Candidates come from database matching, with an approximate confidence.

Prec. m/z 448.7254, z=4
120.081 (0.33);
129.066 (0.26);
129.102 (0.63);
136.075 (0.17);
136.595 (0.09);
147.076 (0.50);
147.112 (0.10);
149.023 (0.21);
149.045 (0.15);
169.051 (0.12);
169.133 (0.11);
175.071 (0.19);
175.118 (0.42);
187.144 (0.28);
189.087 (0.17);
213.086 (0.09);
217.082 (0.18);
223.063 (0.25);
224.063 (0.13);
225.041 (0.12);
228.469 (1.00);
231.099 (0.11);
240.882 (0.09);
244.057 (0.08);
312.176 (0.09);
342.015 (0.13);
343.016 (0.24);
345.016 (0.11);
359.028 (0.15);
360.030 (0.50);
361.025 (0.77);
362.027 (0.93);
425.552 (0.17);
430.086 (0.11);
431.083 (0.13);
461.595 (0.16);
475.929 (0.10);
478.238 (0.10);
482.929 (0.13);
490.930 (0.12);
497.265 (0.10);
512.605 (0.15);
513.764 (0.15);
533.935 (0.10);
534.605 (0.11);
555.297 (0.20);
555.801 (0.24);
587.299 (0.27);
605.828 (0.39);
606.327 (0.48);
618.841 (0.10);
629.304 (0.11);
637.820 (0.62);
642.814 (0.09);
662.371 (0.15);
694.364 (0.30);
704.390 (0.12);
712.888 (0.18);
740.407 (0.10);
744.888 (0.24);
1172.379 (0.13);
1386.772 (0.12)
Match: SSETLTFKRPEGM(ox)HR (0.99)
Mass error: -0.5 ppm
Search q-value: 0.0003
From protein: DNA methyltransferase 1-associated protein 1 (DMAP1, Q9NPF5)
Location: 41-55
Taxon: Homo sapiens
Observed mass: 1790.872 Da
Fragment ions: 120.081 is F immonium | 147.076 is a2 | 175.071 is b2 | 175.118 is y1 | 312.176 is y2 | 425.552 is y10(3+) | 513.764 is y8(2+) | 555.297 is y9-CH4SO(2+) | 555.801 is y9-CH4SO(2+)+i | 587.299 is y9(2+) | 629.304 is y10-NH3(2+) | 637.820 is y10(2+) | 694.364 is y11(2+) | 712.888 is y12-CH4SO(2+) | 744.888 is y12(2+)

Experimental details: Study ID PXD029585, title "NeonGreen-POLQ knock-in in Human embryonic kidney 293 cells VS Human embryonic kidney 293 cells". The biological source of the sample is Homo sapiens. Nuclear extracts (5 mg) immunoprecipitated with mNeonGreen-Trap magnetic agarose beads, on-bead trypsin/LysC digestion, C18 StageTip desalting; label-free nanoLC-MS/MS on Orbitrap Exploris 480. Cleavage enzyme: trypsin. MS2 spectra: HCD, acquired on Orbitrap Exploris 480.